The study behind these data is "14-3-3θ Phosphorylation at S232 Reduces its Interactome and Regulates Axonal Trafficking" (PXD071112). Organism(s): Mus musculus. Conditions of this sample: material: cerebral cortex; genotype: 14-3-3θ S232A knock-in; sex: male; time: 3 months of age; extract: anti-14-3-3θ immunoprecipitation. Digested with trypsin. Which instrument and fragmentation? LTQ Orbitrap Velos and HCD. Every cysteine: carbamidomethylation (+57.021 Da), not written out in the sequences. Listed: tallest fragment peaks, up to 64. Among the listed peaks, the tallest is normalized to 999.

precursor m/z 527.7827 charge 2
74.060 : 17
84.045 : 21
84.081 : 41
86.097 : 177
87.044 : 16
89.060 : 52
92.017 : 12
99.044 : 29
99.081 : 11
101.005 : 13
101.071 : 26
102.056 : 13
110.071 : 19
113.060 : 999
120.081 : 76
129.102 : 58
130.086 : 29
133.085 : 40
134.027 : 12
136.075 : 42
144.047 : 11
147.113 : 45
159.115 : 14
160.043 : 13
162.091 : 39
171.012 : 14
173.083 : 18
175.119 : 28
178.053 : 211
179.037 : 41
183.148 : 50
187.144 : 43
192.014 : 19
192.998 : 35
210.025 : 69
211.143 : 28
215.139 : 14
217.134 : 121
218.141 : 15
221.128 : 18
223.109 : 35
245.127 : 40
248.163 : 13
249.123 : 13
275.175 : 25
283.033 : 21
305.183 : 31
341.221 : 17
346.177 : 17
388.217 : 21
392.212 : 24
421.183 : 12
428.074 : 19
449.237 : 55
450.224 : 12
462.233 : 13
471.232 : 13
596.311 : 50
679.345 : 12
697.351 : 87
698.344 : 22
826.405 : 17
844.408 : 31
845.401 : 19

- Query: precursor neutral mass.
  From (m/z − 1.00728) × 2 we get 1053.551 Da.

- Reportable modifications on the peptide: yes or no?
  Modifications to report: none.

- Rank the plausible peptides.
  IPFTFGSGTK - 99%

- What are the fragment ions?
  86.10 -> immonium L/I, 697.35 -> y7, 120.08 -> immonium F, 129.10 -> y1-H2O, 449.24 -> y5, 183.15 -> a2, 596.31 -> y6, 147.11 -> y1, 84.08 -> immonium K-NH3, 844.41 -> y8, 305.18 -> y3, 130.09 -> y1-NH3, 211.14 -> b2, 392.21 -> y4, 346.18 -> int PFT, 74.06 -> immonium T, 826.41 -> y8-H2O, 248.16 -> y2, 471.23 -> y9++, 462.23 -> y9-H2O++, 679.35 -> y7-H2O